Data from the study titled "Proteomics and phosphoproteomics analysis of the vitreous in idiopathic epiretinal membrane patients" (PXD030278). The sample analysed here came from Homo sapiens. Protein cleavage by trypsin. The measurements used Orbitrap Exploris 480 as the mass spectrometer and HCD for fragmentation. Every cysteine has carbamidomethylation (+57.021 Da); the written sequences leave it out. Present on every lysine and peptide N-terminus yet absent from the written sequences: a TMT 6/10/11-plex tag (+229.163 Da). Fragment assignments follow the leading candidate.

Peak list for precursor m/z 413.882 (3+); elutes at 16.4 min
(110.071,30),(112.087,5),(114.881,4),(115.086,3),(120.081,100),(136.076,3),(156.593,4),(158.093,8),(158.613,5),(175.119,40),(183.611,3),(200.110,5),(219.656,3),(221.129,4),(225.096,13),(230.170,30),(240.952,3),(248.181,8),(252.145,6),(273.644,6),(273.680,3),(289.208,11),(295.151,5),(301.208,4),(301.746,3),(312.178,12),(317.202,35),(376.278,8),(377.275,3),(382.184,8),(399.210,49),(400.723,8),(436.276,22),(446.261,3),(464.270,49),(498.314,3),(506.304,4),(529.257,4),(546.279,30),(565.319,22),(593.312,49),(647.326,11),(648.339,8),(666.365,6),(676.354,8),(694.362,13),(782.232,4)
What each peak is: 175.12 y1 +R; 312.18 y2 +H; 156.59 y2^2; 399.21 y3 +S; 200.11 y3^2; 546.28 y4 +F; 273.64 y4^2; 647.33 y5 +T; 317.20 b1 +S; 464.27 b2 +F; 593.31 b3 +E; 694.36 b4 +T; 158.09 y1-NH3; 295.15 y2-NH3; 382.18 y3-NH3; 529.26 y4-NH3; 446.26 b2-H2O; 676.35 b4-H2O; 289.21 a1; 436.28 a2; 565.32 a3; 666.37 a4; 225.10 internal SH; 110.07 immonium H; 112.09 immonium R-NH3; 120.08 immonium F; 230.17 whole tag
Best candidate: SFETFSHR - very strong
Molecular formula: C53[13C]4H83N14[15N]O16
Calculated mass: 1238.6247 Da
Bond coverage: 7 of 7
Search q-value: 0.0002
Source protein: Aldehyde dehydrogenase, dimeric NADP-preferring (ALDH3A1, P30838)
Protein positions: 418-425
Measured neutral mass: 1238.624 Da